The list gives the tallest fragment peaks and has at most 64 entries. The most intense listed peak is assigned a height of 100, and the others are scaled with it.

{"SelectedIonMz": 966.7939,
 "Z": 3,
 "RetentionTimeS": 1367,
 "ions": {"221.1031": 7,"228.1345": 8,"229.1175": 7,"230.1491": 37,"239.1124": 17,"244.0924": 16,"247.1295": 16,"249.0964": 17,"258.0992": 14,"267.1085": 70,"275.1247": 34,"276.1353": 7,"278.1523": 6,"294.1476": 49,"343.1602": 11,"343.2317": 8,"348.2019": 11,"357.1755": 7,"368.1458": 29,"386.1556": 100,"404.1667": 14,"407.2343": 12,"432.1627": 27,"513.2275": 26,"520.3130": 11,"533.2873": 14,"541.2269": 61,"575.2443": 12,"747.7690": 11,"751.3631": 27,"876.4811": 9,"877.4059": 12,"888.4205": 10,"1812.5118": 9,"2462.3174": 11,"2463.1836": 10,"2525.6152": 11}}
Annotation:
| m/z | ion |
|---|---|
| 228.1345 | internal QV |
| 229.1175 | internal DI |
| 230.1491 | y(2)-CH4SO |
| 239.1124 | a(2) |
| 244.0924 | internal QD |
| 247.1295 | internal HH-CO |
| 249.0964 | b(2)-H2O |
| 267.1085 | b(2) |
| 275.1247 | internal HH |
| 276.1353 | y(2)-H2O |
| 294.1476 | y(2) |
| 343.1602 | internal VQD |
| 343.2317 | y(3)-CH4SO |
| 348.2019 | internal HPL |
| 357.1755 | internal QDI |
| 386.1556 | b(3)-H2O |
| 404.1667 | b(3) |
| 407.2343 | y(3) |
| 513.2275 | a(4) |
| 520.3130 | y(4) |
| 541.2269 | b(4) |
| 751.3631 | b(6) |
| 876.4811 | y(7) |
| 888.4205 | b(7) |
Matches:
1. HEHHPLHGQVMDEQTM(ox)VQDILLM(ox)K, probability 55%
2. HEHHPLHGQVM(ox)DEQTMVQDILLM(ox)K, probability 35%

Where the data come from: The protease used was trypsin. Peptide fragmentation: HCD.